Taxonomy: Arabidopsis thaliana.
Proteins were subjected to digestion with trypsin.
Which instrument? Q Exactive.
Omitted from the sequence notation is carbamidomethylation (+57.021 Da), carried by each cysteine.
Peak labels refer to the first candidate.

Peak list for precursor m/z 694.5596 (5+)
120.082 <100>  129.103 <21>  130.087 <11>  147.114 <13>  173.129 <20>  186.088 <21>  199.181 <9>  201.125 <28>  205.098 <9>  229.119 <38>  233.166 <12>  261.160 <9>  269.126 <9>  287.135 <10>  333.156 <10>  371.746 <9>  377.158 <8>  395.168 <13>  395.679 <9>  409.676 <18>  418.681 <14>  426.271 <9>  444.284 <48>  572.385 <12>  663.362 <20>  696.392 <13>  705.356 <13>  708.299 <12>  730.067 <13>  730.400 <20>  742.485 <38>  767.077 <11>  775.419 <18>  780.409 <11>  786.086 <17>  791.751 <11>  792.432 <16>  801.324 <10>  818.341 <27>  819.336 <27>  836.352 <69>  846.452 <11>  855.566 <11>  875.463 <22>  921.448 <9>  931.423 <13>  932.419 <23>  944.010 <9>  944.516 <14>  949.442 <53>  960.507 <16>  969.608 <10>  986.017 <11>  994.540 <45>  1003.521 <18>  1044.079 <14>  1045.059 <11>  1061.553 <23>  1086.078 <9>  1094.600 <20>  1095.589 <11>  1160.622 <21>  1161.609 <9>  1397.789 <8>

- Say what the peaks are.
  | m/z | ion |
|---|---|
| 120.08 | imm(F) |
| 836.35 | b7 |
| 949.44 | b8 |
| 444.28 | y4 |
| 994.54 | y18++ |
| 742.49 | y7 |
| 201.13 | int(TV) |
| 819.34 | b7-NH3 |
| 818.34 | b7-H2O |
| 932.42 | b8-NH3 |
| 186.09 | int(GQ) |
| 129.10 | y1-H2O |
| 1094.60 | y20++ |
| 663.36 | y18+++ |
| 730.40 | y20+++ isotope |
| 173.13 | int(TV-CO) |
| 409.68 | b7-H2O++ |
| 418.68 | b7++ |
| 1044.08 | y19++ |
| 944.52 | y17++ isotope |
| 931.42 | b8-H2O |
| 730.07 | y20+++ |
| 147.11 | y1 |
| 395.17 | b3 |
| 696.39 | y19+++ |
| 572.39 | y5 |
| 233.17 | int(IF-CO) |
| 708.30 | b6 |
| 791.75 | y22+++ |
| 986.02 | y18-NH3++ |
| 855.57 | y8 |
| 130.09 | y1-NH3 |
| 969.61 | y9 |
| 287.14 | int(GQT) |
| 333.16 | int(FGQ) |
| 371.75 | y7++ |
| 944.01 | y17++ |
| 1086.08 | y20-NH3++ |
| 426.27 | y4-H2O |
| 269.13 | int(GQT-H2O) |
| 261.16 | int(IF) |
| 205.10 | int(FG) |
| 921.45 | a8 |
| 377.16 | b3-H2O |
| 1397.79 | y13 |

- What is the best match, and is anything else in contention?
  QEHPESQIFGQTVTTNHHGELENLGIKPSLK (very strong, 99%)

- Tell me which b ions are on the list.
  b3, b6, b7 and b8.